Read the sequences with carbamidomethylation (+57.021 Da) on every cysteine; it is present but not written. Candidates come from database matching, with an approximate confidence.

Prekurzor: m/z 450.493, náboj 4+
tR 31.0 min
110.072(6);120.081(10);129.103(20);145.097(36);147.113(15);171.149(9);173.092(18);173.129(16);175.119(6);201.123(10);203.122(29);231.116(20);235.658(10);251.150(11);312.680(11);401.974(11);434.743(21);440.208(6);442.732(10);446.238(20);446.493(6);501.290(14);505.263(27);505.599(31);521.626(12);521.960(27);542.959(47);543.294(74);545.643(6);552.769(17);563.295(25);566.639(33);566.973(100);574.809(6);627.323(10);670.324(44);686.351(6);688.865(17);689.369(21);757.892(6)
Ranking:
  TAIHEVM(+15.99)EQGRVTIAK (90%)
Modifications: oxidation on M7
Bond coverage: 7 of 15
Species: Homo sapiens
Observed mass: 1797.943 Da
Order not shown by the fragments: E5-V6, E8-A15
Annotated peaks: 147.113 y1, 501.290 y9 2+, 574.809 y10 2+, 688.865 y12 2+, 505.263 y13 3+, 542.959 y14 3+, 566.639 y15 3+, 173.092 b2, 129.103 y1-H2O, 201.123 y2-NH3, 145.097 a2, 446.238 p-NH3 4+, 110.072 immonium H, 446.493 p-NH3 4+ 13C, 505.599 y13 3+ 13C, 543.294 y14 3+ 13C, 689.369 y12 2+ 13C

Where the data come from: Species: Homo sapiens. The protease here was trypsin. The technique used to fragment the peptides was HCD.